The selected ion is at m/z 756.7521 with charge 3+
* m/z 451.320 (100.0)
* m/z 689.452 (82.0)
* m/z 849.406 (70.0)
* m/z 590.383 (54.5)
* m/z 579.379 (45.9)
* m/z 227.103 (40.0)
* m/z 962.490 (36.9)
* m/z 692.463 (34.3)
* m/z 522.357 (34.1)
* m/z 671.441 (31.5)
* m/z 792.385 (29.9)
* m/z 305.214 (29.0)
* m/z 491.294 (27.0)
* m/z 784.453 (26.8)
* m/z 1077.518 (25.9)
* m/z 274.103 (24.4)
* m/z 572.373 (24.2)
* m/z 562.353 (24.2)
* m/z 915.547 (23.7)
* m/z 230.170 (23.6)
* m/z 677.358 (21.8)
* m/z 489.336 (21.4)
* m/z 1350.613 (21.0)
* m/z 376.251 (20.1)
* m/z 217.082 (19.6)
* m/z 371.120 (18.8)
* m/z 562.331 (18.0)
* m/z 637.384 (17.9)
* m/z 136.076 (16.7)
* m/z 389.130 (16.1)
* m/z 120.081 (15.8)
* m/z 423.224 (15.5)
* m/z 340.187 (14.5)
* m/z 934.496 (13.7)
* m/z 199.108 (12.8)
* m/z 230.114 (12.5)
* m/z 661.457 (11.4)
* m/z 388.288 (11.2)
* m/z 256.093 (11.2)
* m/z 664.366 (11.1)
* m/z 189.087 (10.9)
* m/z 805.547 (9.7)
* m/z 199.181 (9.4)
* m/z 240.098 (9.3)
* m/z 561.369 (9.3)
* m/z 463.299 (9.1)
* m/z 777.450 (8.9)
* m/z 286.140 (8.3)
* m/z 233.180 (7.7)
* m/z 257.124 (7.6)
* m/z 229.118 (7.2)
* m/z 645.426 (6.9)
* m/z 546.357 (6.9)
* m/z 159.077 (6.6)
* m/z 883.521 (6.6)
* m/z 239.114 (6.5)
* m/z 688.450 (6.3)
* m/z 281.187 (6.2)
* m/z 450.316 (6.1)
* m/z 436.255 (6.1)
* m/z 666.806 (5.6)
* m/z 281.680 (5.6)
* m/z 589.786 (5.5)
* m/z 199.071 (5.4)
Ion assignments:
y1 +K[TMTpro]	451.32
y2 +Q	579.38
y3 +L	692.46
y4 +L	805.55
b1 +[TMTpro]-W	491.29
b2 +A	562.33
b3 +D	677.36
b4 +D	792.39
b5 +G	849.41
b6 +L	962.49
b7 +D	1077.52
b10 +TGD	1350.61
y2-H2O	561.37
y2-NH3	562.35
y2-NH3(2+)	281.68
a1	463.30
a6	934.50
internal DTG-H2O	256.09
internal DTG	274.10
internal DGL	286.14
internal DTGD	389.13
intact tag	305.21
Top hit: [TMTpro]-WADDGLDTGDLLLQK[TMTpro]
Confidence: very strong
Runners-up: nothing close
Modified residues: a TMTpro tag on the N-terminus and a TMTpro tag on K15
Chemical formula: C89[13C]14H164N20[15N]4O32
Error: +2.2 ppm
Backbone bonds with an ion: 12 of 14
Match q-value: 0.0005
Order not fixed by the main ion series: T8-D10

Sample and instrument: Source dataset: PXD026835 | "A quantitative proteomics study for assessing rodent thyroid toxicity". Derived from Rattus norvegicus. Tissue lysed in RIPA buffer with inhibitors; SP3 digestion with trypsin; TMTpro 16-plex labelling; two fractions; nano-LC (UltiMate 3000, NanoMate ESI) on Q Exactive HF, top-15 data-dependent acquisition. Recorded for this sample: strain: Wistar (RjHan:WI), male; material: liver; fraction: 1. The peptides result from digestion with trypsin. Instrument used: Q Exactive HF. Fragmentation used: HCD.